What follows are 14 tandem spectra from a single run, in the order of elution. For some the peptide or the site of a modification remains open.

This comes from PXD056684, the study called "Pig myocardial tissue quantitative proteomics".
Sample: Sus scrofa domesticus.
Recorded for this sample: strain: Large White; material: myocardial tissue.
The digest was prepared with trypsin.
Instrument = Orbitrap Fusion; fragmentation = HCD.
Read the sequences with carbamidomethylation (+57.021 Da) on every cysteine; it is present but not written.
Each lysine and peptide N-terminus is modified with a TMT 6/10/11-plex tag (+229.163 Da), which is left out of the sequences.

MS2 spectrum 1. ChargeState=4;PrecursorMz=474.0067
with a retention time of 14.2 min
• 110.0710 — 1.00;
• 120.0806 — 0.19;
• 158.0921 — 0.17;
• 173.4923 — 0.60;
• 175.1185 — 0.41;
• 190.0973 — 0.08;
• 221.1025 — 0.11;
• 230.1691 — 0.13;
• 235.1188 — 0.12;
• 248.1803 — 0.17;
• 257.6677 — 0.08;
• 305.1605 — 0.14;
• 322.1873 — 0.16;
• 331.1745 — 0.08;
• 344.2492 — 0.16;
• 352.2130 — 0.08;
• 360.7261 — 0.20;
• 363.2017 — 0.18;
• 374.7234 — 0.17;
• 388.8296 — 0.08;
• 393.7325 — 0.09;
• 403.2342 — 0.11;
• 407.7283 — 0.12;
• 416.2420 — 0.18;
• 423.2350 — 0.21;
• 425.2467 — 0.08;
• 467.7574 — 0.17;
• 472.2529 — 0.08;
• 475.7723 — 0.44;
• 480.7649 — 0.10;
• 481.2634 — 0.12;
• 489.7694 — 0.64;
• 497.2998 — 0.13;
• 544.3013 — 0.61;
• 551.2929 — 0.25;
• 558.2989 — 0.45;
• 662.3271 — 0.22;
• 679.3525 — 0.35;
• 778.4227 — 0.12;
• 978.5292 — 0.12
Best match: RQPHTEHVQQTFR, 99%
Molecular formula: C79[13C]4H130N27[15N]O23
Theoretical neutral mass: 1891.9968 Da
Explained intensity: 63%
Precursor neutral mass: 1891.998 Da
Labelled peaks: 110.0710 = Imm-H | 120.0806 = Imm-F | 158.0921 = y1-NH3 | 175.1185 = y1 | 230.1691 = tag ion | 235.1188 = int(PH) | 257.6677 = b2 2+ | 305.1605 = y2-NH3 | 322.1873 = y2 | 331.1745 = y5-H2O 2+ | 374.7234 = b4 2+ | 416.2420 = b5-H2O 2+ | 423.2350 = y3 | 425.2467 = b5 2+ | 480.7649 = b6-H2O 2+ | 481.2634 = b6-H2O 2+ 13C | 489.7694 = b6 2+ | 497.2998 = b2-NH3 | 551.2929 = y4 | 558.2989 = b7 2+ | 662.3271 = y5-NH3 | 679.3525 = y5 | 778.4227 = y6 | 978.5292 = b6

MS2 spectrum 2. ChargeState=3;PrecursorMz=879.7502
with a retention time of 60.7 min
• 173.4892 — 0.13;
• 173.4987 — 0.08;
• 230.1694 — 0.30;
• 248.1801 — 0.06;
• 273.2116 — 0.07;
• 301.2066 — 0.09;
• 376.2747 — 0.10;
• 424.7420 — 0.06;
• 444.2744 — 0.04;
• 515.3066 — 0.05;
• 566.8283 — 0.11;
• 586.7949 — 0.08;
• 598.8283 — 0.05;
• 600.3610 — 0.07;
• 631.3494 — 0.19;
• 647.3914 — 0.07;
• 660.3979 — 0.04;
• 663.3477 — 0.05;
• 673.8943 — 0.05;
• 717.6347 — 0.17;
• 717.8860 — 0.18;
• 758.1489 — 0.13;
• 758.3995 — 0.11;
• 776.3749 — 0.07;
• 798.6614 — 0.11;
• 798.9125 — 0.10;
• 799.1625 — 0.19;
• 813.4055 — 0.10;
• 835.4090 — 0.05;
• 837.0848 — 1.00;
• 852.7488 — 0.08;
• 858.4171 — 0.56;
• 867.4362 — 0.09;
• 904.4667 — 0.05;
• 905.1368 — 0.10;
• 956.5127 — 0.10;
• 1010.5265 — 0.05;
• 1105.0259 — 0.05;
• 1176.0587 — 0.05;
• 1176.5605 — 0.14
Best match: AM(ox)NYDEEVDETREVSM(ox)TK, 60%
Precursor neutral mass: 2636.229 Da
Labelled peaks: 230.1694 = tag ion | 273.2116 = a1 | 301.2066 = b1 | 376.2747 = y1 | 566.8283 = y8-CH4SO 2+ | 598.8283 = y8 2+ | 631.3494 = y9-CH4SO 2+ | 647.3914 = y4-CH4SO | 663.3477 = y9 2+ | 776.3749 = b5-CH4SO | 858.4171 = p-CH4SO 3+

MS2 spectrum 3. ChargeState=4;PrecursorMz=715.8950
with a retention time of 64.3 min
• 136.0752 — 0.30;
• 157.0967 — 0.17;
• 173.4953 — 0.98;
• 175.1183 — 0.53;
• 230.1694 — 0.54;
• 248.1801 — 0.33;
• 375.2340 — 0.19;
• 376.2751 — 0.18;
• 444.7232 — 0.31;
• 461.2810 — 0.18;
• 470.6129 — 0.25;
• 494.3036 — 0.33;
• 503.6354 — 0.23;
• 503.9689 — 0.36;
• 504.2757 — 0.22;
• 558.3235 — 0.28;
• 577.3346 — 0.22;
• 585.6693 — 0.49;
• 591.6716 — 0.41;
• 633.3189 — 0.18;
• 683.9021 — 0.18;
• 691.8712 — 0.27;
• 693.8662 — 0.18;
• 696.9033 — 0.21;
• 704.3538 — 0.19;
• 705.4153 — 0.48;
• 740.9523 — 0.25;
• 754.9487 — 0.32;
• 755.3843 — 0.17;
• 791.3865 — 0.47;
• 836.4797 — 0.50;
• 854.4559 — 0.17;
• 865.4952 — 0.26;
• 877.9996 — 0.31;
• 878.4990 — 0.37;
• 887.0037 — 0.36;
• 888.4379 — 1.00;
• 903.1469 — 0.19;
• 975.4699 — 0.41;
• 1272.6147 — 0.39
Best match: AKGPSREPQVYTLSPSAEELSR, 99%
Molecular formula: C119[13C]8H208N32[15N]2O40
Theoretical neutral mass: 2859.5496 Da
Explained intensity: 61%
Precursor neutral mass: 2859.551 Da
Labelled peaks: 136.0752 = Imm-Y | 175.1183 = y1 | 230.1694 = tag ion | 375.2340 = y3 | 444.7232 = y8 2+ | 470.6129 = b9 3+ | 503.6354 = b10 3+ | 503.9689 = b10 3+ 13C | 504.2757 = y4 | 591.6716 = b12 3+ | 633.3189 = y5 | 696.9033 = b9-NH3 2+ | 704.3538 = y6 | 705.4153 = b9 2+ | 754.9487 = b10 2+ | 791.3865 = y7 | 836.4797 = b11 2+ | 877.9996 = b12-H2O 2+ | 878.4990 = b12-H2O 2+ 13C | 887.0037 = b12 2+ | 888.4379 = y8 | 975.4699 = y9

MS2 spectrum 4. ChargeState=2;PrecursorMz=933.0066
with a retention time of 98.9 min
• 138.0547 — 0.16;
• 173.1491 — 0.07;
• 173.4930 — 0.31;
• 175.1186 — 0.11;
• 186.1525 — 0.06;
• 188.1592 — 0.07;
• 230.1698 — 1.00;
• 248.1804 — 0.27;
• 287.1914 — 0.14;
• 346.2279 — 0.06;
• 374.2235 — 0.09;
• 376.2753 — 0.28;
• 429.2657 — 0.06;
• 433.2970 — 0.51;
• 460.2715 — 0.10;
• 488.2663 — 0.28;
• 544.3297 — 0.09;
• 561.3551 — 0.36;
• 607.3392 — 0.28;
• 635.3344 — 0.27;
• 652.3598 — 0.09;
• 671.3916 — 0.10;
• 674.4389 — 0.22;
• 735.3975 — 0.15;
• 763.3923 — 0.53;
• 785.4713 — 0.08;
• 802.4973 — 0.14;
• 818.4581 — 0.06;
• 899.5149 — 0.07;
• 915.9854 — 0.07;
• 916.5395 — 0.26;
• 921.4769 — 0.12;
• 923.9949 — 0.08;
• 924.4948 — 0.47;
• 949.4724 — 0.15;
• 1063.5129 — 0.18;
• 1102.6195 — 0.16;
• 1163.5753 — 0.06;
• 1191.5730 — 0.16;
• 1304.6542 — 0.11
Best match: GSNFQWNQLQGK, 99%
Molecular formula: C78[13C]8H131N21[15N]2O23
Theoretical neutral mass: 1863.9997 Da
Explained intensity: 82%
Precursor neutral mass: 1863.999 Da
Labelled peaks: 230.1698 = tag ion | 287.1914 = b1 | 346.2279 = a2 | 374.2235 = b2 | 376.2753 = y1 | 433.2970 = y2 | 460.2715 = a3 | 488.2663 = b3 | 544.3297 = y3-NH3 | 561.3551 = y3 | 607.3392 = a4 | 635.3344 = b4 | 674.4389 = y4 | 735.3975 = a5 | 763.3923 = b5 | 785.4713 = y5-NH3 | 802.4973 = y5 | 899.5149 = y6-NH3 | 916.5395 = y6 | 921.4769 = a6 | 923.9949 = p-H2O 2+ | 924.4948 = p-NH3 2+ | 949.4724 = b6 | 1063.5129 = b7 | 1102.6195 = y7 | 1163.5753 = a8 | 1191.5730 = b8 | 1304.6542 = b9

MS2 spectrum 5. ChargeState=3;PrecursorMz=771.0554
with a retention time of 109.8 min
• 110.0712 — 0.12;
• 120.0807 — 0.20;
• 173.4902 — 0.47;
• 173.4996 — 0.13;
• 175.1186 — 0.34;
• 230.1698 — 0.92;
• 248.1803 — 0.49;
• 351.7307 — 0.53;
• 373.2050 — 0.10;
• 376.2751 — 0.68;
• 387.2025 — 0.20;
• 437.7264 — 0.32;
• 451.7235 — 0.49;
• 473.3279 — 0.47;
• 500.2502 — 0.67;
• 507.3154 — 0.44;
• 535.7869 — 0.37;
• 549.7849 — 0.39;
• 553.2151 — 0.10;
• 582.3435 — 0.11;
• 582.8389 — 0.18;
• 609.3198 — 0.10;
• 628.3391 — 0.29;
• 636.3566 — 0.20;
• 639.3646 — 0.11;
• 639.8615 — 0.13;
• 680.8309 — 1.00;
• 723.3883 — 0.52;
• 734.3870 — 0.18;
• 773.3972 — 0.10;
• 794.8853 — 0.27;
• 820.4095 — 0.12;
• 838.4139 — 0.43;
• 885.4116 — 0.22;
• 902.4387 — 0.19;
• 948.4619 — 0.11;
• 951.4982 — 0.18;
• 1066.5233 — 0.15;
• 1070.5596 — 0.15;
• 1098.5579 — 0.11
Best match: EREEEPVFDLDSEMK, 99%
Molecular formula: C94[13C]8H161N21[15N]2O35S
Theoretical neutral mass: 2310.1455 Da
Explained intensity: 62%
Precursor neutral mass: 2310.144 Da
Labelled peaks: 120.0807 = Imm-F | 230.1698 = tag ion | 376.2751 = y1 | 387.2025 = b4 2+ | 451.7235 = b5 2+ | 500.2502 = b6 2+ | 507.3154 = y2 | 549.7849 = b7 2+ | 636.3566 = y3 | 680.8309 = b9 2+ | 723.3883 = y4 | 773.3972 = b4 | 794.8853 = b11 2+ | 820.4095 = y5-H2O | 838.4139 = y5 | 885.4116 = b5-NH3 | 902.4387 = b5 | 951.4982 = y6 | 1066.5233 = y7 | 1070.5596 = a7 | 1098.5579 = b7

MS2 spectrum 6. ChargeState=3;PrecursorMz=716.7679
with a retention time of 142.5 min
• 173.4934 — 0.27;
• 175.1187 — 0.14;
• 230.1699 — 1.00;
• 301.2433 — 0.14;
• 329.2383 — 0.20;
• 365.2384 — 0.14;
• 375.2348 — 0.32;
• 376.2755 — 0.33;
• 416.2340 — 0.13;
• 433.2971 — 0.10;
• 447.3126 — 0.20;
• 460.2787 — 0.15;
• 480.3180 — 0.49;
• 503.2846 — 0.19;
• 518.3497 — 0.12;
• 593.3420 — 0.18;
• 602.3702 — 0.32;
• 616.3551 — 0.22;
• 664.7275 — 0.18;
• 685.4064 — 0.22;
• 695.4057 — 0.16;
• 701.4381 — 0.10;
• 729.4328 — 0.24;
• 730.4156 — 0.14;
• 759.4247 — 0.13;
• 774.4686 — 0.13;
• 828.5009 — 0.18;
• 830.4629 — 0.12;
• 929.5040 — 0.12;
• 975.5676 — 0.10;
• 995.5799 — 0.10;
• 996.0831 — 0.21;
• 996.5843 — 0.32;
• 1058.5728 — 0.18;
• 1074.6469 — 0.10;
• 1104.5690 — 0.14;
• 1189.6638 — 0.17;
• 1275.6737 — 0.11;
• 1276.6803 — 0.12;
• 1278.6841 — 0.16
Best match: GELSLVFVDKPEK, 99%
Molecular formula: C91[13C]12H169N18[15N]3O27
Theoretical neutral mass: 2147.2810 Da
Explained intensity: 42%
From protein: Long-chain-fatty-acid--CoA ligase (ACSL1, A0A0B8S0C6)
Taxon: Sus scrofa
Precursor neutral mass: 2147.282 Da
Labelled peaks: 230.1699 = tag ion | 376.2755 = y1 | 416.2340 = b2 | 480.3180 = y4 2+ | 602.3702 = y3 | 616.3551 = b4 | 701.4381 = a5 | 729.4328 = b5 | 828.5009 = b6 | 975.5676 = b7 | 1074.6469 = b8 | 1189.6638 = b9

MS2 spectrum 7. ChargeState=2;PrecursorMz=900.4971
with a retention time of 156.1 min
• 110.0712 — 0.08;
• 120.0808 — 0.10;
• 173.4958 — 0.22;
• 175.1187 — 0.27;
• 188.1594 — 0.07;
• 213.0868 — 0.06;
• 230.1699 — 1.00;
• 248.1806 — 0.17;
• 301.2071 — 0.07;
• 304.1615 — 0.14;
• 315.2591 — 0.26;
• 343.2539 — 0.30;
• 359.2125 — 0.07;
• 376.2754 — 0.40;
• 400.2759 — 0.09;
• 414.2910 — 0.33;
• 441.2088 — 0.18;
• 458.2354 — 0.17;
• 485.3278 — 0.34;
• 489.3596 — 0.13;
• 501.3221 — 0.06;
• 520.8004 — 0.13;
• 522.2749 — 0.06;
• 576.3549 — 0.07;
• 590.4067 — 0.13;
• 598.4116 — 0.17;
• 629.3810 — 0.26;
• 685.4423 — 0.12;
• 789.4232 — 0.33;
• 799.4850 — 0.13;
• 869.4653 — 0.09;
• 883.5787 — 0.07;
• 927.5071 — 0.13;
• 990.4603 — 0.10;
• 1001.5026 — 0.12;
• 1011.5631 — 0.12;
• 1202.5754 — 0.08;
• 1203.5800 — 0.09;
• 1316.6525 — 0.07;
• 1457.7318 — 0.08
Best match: IAAISNPDIAFPGER, 99%
Molecular formula: C78[13C]4H131N20[15N]O24
Theoretical neutral mass: 1798.9780 Da
Explained intensity: 64%
Precursor neutral mass: 1798.980 Da
Labelled peaks: 120.0808 = Imm-F | 175.1187 = y1 | 213.0868 = int(PD) | 230.1699 = tag ion | 304.1615 = y2 | 315.2591 = a1 | 343.2539 = b1 | 414.2910 = b2 | 441.2088 = y4-NH3 | 458.2354 = y4 | 485.3278 = b3 | 598.4116 = b4 | 685.4423 = b5 | 789.4232 = y7 | 799.4850 = b6 | 1001.5026 = y9 | 1011.5631 = b8 | 1202.5754 = y11 | 1203.5800 = y11 13C | 1457.7318 = y14

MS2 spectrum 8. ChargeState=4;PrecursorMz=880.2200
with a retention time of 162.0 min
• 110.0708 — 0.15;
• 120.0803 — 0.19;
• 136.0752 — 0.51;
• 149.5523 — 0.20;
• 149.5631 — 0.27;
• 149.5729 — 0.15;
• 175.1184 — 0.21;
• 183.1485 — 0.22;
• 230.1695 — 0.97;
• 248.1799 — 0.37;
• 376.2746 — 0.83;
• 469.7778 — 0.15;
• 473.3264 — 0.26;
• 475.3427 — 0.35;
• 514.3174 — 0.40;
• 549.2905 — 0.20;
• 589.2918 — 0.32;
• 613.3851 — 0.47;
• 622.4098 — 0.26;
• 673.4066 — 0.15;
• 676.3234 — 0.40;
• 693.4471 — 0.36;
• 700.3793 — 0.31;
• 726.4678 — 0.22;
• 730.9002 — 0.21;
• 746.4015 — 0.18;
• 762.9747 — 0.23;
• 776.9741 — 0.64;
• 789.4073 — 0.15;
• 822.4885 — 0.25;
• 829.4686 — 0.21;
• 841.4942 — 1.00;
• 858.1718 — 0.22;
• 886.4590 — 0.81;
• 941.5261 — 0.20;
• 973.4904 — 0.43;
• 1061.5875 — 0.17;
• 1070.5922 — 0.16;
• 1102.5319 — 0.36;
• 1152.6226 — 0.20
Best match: VGQVIDPVTGKPCAGTTYLESPISPESTR, 90%
Molecular formula: C148[13C]8H255N37[15N]2O50S
Theoretical neutral mass: 3516.8540 Da
Explained intensity: 54%
Precursor neutral mass: 3516.851 Da
Labelled peaks: 136.0752 = Imm-Y | 175.1184 = y1 | 230.1695 = tag ion | 514.3174 = b3 | 589.2918 = y5 | 613.3851 = b4 | 676.3234 = y6 | 726.4678 = b5 | 776.9741 = b11 2+ | 789.4073 = y7 | 841.4942 = b6 | 886.4590 = y8 | 973.4904 = y9 | 1061.5875 = b17-H2O 2+ | 1070.5922 = b17 2+ | 1102.5319 = y10

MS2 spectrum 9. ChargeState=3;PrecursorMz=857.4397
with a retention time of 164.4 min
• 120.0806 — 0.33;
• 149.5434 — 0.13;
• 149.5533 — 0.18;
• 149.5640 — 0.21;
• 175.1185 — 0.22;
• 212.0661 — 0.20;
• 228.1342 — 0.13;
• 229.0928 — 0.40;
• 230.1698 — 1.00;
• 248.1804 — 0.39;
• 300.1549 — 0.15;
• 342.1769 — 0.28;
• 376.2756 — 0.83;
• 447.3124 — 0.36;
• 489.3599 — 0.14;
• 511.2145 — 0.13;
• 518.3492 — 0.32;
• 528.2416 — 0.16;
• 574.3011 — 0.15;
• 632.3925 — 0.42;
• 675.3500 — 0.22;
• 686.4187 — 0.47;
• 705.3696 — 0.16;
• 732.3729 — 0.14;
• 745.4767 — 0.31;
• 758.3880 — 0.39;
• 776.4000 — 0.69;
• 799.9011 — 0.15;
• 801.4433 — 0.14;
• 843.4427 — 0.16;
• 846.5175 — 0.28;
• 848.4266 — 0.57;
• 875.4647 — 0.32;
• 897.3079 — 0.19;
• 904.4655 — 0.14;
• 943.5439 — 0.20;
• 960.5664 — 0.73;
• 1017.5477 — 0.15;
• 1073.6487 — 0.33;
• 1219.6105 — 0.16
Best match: SEGATTVPPGPGASDLQAAMQSLR, 85% / SEGATTVPPGPGASDLAQAMQSLR, 5%
Molecular formula: C105[13C]4H181N30[15N]O38S
Theoretical neutral mass: 2569.3009 Da
Explained intensity: 36%
From protein: Xin actin binding repeat containing 1 (XIRP1, A0A8D1GT57)
Taxon: Sus scrofa
Precursor neutral mass: 2569.297 Da
Labelled peaks, taking the likeliest candidate: 175.1185 = y1 | 230.1698 = tag ion | 574.3011 = b4 | 675.3500 = b5 | 705.3696 = y6 | 758.3880 = b6-H2O | 776.4000 = b6 | 799.9011 = y16 2+ | 848.4266 = y17 2+ | 875.4647 = b7 | 904.4655 = y8 | 1017.5477 = y9 | 1219.6105 = y11

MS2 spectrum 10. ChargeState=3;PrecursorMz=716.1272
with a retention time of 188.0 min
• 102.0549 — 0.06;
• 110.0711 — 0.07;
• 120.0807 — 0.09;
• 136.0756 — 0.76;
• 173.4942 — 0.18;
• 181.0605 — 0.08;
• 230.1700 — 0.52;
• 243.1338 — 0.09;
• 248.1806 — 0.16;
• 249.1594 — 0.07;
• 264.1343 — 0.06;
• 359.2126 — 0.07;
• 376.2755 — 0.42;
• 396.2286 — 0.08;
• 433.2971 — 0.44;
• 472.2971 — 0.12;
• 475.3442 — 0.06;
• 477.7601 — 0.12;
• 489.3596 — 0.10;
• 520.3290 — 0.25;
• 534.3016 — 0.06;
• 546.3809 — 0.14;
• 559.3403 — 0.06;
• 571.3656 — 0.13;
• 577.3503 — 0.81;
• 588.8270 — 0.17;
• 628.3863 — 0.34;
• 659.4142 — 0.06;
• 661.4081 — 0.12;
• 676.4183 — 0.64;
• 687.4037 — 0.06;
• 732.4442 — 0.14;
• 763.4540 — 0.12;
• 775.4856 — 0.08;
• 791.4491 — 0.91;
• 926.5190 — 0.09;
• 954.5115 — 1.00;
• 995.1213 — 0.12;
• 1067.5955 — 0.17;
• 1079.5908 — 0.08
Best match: VTLSSLKEELVLK, 60% / LENKKEGIGLK at M+1, 5%
Precursor neutral mass: 2145.360 Da
Labelled peaks, taking the likeliest candidate: 102.0549 = Imm-E | 230.1700 = tag ion | 376.2755 = y1 | 489.3596 = y2
Apparently also in the isolation window: ELVGYYIESSVVGSGK, charge 3, m/z 715.73; its peaks: 433.2971 = y2 | 472.2971 = b2 | 520.3290 = y3 | 571.3656 = b3 | 577.3503 = y4 | 628.3863 = b4 | 676.4183 = y5 | 775.4856 = y6 | 791.4491 = b5 | 954.5115 = b6 | 1067.5955 = b7

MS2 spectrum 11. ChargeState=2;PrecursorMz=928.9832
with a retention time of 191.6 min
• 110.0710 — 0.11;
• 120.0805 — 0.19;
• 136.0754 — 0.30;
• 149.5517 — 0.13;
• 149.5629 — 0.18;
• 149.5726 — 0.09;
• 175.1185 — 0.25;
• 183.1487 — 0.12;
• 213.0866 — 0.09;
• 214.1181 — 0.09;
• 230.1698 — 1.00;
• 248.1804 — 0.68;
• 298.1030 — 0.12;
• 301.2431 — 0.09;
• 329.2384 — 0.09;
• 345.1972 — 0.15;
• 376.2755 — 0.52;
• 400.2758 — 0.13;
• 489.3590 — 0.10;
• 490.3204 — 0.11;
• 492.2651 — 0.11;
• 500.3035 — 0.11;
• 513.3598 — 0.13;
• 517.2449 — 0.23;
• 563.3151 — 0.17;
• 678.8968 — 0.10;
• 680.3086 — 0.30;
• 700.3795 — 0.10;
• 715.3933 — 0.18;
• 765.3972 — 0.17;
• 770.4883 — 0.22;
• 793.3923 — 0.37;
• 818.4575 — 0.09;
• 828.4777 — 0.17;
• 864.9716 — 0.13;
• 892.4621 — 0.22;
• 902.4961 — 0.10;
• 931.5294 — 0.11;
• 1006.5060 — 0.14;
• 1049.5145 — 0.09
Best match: DFTATFGPLDSLSTR, 90%
Molecular formula: C80[13C]4H130N19[15N]O27
Theoretical neutral mass: 1855.9519 Da
Explained intensity: 26%
Precursor neutral mass: 1855.952 Da
Labelled peaks: 120.0805 = Imm-F | 175.1185 = y1 | 230.1698 = tag ion | 345.1972 = b1 | 492.2651 = b2 | 563.3151 = y5 | 765.3972 = b5

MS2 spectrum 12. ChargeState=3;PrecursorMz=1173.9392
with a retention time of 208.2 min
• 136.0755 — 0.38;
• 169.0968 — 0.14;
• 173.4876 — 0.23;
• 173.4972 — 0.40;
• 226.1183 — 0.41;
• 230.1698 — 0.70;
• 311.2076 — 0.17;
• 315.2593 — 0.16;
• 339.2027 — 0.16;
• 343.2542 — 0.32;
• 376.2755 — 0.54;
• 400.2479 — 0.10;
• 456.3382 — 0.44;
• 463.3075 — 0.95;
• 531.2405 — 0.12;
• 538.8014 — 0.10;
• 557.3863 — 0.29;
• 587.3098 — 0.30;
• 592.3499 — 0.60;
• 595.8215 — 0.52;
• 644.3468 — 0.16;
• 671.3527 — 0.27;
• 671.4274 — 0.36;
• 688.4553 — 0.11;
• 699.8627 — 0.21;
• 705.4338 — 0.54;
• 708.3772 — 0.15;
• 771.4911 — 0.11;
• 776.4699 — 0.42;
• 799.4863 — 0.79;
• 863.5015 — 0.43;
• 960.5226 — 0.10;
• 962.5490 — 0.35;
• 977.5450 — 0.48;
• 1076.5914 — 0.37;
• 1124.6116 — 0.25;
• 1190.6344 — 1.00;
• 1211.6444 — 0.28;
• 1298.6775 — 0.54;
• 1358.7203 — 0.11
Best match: IITNQYNNPAGLYSSENISSFNSALESK, 99%
Molecular formula: C149[13C]8H245N37[15N]2O52
Theoretical neutral mass: 3518.7935 Da
Explained intensity: 80%
Precursor neutral mass: 3518.796 Da
Labelled peaks: 136.0755 = Imm-Y | 169.0968 = int(PA) | 226.1183 = int(PAG) | 230.1698 = tag ion | 315.2593 = a1 | 339.2027 = int(PAGL) | 343.2542 = b1 | 376.2755 = y1 | 456.3382 = b2 | 463.3075 = y2 | 557.3863 = b3 | 592.3499 = y3 | 671.4274 = b4 | 705.4338 = y4 | 771.4911 = a5 | 776.4699 = y5 | 799.4863 = b5 | 863.5015 = y6 | 960.5226 = y7-NH3 | 962.5490 = b6 | 977.5450 = y7 | 1076.5914 = b7 | 1124.6116 = y8 | 1190.6344 = b8 | 1211.6444 = y9 | 1298.6775 = y10 | 1358.7203 = b10

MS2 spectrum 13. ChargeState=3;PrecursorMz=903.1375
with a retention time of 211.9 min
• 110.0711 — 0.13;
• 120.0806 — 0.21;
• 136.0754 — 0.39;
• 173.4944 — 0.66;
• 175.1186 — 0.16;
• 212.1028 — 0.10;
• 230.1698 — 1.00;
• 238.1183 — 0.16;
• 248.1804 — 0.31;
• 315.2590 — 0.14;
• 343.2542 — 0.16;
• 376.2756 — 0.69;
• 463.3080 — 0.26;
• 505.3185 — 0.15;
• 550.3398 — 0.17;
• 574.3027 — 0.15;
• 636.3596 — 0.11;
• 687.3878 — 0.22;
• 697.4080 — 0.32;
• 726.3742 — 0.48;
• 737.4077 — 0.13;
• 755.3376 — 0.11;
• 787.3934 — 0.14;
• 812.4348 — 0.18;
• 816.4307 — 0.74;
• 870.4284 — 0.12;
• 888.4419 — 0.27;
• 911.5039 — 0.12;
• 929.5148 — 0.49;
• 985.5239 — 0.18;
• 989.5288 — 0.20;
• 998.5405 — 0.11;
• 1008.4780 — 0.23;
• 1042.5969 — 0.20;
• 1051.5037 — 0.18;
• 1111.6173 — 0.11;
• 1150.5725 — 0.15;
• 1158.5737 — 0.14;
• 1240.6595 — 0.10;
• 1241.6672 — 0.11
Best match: AIQMTQSPASLAASLGDTVSITCR, 60% / NESGGHAVPPGSETHFRVAVVSSR at M+1, 5%
Precursor neutral mass: 2706.391 Da
Labelled peaks, taking the likeliest candidate: 175.1186 = y1 | 230.1698 = tag ion | 989.5288 = b7 | 1008.4780 = y9

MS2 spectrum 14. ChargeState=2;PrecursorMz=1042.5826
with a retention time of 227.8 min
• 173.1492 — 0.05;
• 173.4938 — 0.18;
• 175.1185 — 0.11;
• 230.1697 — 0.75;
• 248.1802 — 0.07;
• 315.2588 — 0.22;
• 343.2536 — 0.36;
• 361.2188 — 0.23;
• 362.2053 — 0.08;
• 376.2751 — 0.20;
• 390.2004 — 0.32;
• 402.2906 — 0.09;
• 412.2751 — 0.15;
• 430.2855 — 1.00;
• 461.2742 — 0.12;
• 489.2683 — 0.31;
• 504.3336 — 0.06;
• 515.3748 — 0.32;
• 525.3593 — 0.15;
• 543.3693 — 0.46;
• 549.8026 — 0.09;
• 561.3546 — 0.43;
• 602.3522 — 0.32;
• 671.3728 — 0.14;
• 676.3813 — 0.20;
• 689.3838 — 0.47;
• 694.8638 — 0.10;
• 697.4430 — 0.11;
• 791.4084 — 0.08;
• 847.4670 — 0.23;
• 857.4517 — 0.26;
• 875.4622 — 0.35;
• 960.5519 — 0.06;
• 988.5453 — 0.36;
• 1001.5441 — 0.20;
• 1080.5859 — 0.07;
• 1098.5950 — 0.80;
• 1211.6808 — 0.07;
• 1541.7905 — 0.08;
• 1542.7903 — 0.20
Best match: ISIPGPPETLQVFDVSR, 90%
Molecular formula: C92[13C]4H155N22[15N]O28
Theoretical neutral mass: 2083.1516 Da
Explained intensity: 41%
Precursor neutral mass: 2083.151 Da
Labelled peaks: 175.1185 = y1 | 230.1697 = tag ion | 315.2588 = a1 | 343.2536 = b1 | 361.2188 = y3 | 402.2906 = a2 | 412.2751 = b2-H2O | 430.2855 = b2 | 515.3748 = a3 | 525.3593 = b3-H2O | 543.3693 = b3 | 697.4430 = b5 | 1541.7905 = y14
Apparently also in the isolation window: CVLSWLPPLDDGGAK, charge 2, m/z 1043.57; its peaks: 376.2751 = y1 | 489.2683 = b2 | 504.3336 = y3 | 561.3546 = y4 | 602.3522 = b3 | 676.3813 = y5 | 689.3838 = b4 | 791.4084 = y6 | 875.4622 = b5 | 988.5453 = b6 | 1001.5441 = y8 | 1098.5950 = y9 | 1211.6808 = y10